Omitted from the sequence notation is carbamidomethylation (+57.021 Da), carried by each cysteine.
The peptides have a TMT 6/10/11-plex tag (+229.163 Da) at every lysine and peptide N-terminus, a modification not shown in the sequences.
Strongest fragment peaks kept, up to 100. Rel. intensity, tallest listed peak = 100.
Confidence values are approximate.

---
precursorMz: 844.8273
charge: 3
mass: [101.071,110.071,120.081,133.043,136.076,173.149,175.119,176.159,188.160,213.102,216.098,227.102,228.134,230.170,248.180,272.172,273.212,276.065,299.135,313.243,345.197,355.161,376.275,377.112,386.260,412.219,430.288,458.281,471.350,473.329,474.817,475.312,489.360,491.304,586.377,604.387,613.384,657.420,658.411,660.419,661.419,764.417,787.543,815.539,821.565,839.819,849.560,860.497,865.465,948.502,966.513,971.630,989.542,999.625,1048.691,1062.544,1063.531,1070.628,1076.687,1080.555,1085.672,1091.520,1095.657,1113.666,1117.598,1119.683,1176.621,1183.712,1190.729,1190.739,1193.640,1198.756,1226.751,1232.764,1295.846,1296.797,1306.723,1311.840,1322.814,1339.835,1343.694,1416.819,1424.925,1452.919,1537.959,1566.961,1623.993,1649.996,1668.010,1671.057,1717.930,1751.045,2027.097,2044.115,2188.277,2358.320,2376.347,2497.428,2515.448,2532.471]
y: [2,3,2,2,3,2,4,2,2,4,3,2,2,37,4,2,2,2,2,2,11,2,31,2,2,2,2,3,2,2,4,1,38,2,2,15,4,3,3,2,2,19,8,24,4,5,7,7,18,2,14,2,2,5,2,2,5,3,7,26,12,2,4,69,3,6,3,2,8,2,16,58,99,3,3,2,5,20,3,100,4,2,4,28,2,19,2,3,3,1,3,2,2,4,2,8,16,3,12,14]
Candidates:
1. DLKPSNLLLNTTCDLK, 65%
2. DLKPSNLLINTTCDLK, 30%
Peak identities (top candidate):
133.043 C(cam) immonium
216.098 int(NT)
228.134 int(NL)
230.170 cleaved tag
276.065 int(CD)
299.135 int(PSN)
345.197 b1
376.275 y1
377.112 int(TCD)
412.219 int(PSNL)
430.288 a2
458.281 b2
471.350 y2-H2O
489.360 y2
586.377 y3-H2O
604.387 y3
661.419 b8-H2O++
764.417 y4
787.543 a3
815.539 b3
865.465 y5
948.502 y6-H2O
966.513 y6
971.630 a5
999.625 b5
1062.544 y7-H2O
1063.531 y7-NH3
1080.555 y7
1085.672 a6
1095.657 b6-H2O
1113.666 b6
1176.621 y8-NH3
1193.640 y8
1198.756 a7
1226.751 b7
1306.723 y9
1311.840 a8
1322.814 b8-NH3
1339.835 b8
1424.925 a9
1452.919 b9
1566.961 b10
1649.996 b11-H2O
1668.010 b11
1717.930 y13
1751.045 b12-H2O
2027.097 b14-NH3
2044.115 b14
2188.277 y15
2532.471 p

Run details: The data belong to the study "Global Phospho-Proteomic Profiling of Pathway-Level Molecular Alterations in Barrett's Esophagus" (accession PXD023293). Species of origin: Homo sapiens. Sample details: material: esophageal biopsy; multiplexed: Barrett's esophagus, paired adjacent normal and non-Barrett's control biopsies. Digest: trypsin. Instrument = Q Exactive HF-X. Fragments with a clear isotope pattern were recalculated as singly charged ions.